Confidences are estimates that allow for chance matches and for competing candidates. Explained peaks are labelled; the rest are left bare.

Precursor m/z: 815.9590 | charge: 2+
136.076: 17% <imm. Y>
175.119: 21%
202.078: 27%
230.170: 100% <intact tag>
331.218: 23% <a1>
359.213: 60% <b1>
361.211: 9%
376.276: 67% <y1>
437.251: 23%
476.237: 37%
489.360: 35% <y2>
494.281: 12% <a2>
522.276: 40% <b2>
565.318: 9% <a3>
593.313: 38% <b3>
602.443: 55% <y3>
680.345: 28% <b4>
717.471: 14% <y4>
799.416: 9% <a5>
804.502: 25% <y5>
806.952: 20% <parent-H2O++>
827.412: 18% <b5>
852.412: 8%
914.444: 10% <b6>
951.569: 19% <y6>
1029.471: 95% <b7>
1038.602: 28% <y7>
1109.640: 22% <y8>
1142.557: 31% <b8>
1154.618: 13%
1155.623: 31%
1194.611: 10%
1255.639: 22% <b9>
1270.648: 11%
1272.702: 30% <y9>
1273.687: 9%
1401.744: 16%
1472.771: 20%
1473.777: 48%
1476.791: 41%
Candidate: [+229.1629]-EYASFSDILK[+229.1629]
Certainty: 99%
Molecular formula: C70[13C]8H121N13[15N]2O22; Theoretical neutral mass: 1629.9020 Da; Mass error: +0.9 ppm; Bonds covered: 9 of 9; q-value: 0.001; Observed mass: 1629.903 Da; Stretches of unproven order: none

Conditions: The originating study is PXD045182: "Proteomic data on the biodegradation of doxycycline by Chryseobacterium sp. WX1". The biological material was derived from Chryseobacterium sp. P567. Proteins were subjected to digestion with trypsin. Recorded with HCD fragmentation (instrument: Orbitrap Exploris 480).